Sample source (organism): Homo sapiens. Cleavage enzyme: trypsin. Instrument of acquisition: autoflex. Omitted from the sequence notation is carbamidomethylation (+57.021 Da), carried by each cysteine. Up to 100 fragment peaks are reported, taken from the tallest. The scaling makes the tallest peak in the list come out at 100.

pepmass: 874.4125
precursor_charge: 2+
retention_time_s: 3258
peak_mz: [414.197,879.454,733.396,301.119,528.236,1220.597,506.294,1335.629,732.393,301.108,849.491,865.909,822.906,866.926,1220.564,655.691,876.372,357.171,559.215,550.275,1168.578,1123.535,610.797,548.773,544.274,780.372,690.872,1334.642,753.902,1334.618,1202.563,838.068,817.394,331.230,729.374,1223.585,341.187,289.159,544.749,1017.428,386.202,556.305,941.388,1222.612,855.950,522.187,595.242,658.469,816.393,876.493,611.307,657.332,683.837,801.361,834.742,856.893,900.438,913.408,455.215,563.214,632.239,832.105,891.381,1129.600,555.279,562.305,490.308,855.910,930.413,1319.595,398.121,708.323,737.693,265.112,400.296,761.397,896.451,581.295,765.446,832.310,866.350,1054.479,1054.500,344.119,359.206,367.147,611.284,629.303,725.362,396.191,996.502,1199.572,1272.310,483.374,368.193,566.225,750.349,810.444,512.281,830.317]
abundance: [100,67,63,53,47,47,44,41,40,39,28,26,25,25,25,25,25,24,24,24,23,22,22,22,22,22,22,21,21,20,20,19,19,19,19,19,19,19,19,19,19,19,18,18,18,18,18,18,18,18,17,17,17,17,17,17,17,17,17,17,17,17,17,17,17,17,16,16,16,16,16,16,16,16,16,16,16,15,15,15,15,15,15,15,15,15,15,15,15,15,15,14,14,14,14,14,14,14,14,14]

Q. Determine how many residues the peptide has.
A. The peptide is 15 residues long.

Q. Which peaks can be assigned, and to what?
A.
* 506.294 = y4
* 732.393 = y6
* 879.454 = y7
* 1123.535 = y9
* 1220.597 = y10
* 610.797 = y10^2+
* 1334.618 = y11
* 817.394 = y14^2+
* 301.119 = b3
* 414.197 = b4
* 528.236 = b5
* 1202.563 = y10-H2O
* 396.191 = b4-H2O
* 386.202 = a4
* 865.909 = parent-NH3^2+

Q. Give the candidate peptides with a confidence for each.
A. NDAINPEDFPEPVYK
ID confidence: 99%